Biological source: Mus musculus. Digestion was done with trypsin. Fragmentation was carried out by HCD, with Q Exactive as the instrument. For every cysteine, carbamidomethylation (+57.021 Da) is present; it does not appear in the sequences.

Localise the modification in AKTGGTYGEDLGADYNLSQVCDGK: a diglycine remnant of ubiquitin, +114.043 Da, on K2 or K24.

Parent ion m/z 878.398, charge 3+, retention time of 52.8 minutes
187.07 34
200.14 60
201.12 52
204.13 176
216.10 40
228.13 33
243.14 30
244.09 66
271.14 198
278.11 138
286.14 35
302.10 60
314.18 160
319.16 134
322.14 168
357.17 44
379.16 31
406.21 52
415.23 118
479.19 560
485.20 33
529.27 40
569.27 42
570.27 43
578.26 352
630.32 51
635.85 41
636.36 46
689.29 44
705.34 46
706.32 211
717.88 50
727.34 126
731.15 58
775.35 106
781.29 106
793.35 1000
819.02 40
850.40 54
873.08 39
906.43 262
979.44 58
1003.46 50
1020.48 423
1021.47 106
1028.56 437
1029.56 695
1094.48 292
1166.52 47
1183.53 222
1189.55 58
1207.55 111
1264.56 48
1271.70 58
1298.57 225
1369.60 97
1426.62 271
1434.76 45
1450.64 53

The evidence from y4 at 479.19, y5 at 578.26 and y7 at 793.35 fits K2 and not K24. The modified residue is K2: AK(gg)TGGTYGEDLGADYNLSQVCDGK.

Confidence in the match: 99%
Peak identities:
* 204.13 = y2
* 319.16 = y3
* 479.19 = y4
* 578.26 = y5
* 706.32 = y6
* 793.35 = y7
* 906.43 = y8
* 1020.48 = y9
* 1183.53 = y10
* 1298.57 = y11
* 1369.60 = y12
* 1426.62 = y13
* 314.18 = b2
* 415.23 = b3
* 529.27 = b5
* 630.32 = b6
* 850.40 = b8
* 979.44 = b9
* 1094.48 = b10
* 1207.55 = b11
* 1264.56 = b12
* 1450.64 = b14
* 689.29 = y6-NH3
* 775.35 = y7-H2O
* 1003.46 = y9-NH3
* 1166.52 = y10-NH3
* 1189.55 = b11-H2O
* 187.07 = internal-GE
* 200.14 = internal-NL-CO
* 201.12 = internal-LS
* 216.10 = internal-SQ
* 228.13 = internal-NL
* 244.09 = internal-GAD
* 278.11 = internal-YN
* 302.10 = internal-GED
* 322.14 = internal-GTY
* 357.17 = internal-DLGA
* 379.16 = internal-GGTY